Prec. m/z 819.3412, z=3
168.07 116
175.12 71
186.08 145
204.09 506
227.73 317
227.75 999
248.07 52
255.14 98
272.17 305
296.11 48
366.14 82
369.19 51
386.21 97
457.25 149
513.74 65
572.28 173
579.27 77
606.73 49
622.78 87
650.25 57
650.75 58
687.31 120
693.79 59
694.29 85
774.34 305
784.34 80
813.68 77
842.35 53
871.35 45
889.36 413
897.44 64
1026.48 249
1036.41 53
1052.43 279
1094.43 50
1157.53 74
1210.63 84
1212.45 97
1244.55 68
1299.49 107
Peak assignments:
175.12,y1 +R
272.17,y2 +P
386.21,y3 +N
457.25,y4 +A
572.28,y5 +D
687.31,y6 +D
774.34,y7 +S
889.36,y8 +D
1052.43,y9 +Y
1212.45,y10 +C(+57.02)
606.73,y10^2
1299.49,y11 +S
650.25,y11^2
897.44,b9
1026.48,b10 +E
513.74,b10^2
1157.53,b11 +M
579.27,b11^2
1244.55,b12 +S
622.78,b12^2
255.14,y2-17
369.19,y3-17
871.35,y8-18
693.79,b13-18^2
248.07,int(SC(+57.02))
650.75,y11^2 iso1
694.29,b13-18^2 iso1
Top candidate: GSQVTHSSLEMSC(+57.02)YDSDDANPR
Posterior probability: 99%
Molecular formula: C97H150N30O41S2
Monoisotopic mass: 2455.0016 Da
Cleavages seen: 13 of 21
Observed mass: 2455.002 Da
Residues whose order the peaks leave open: G1-L9

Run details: Proteolysis was carried out with trypsin. Fragmentation: HCD.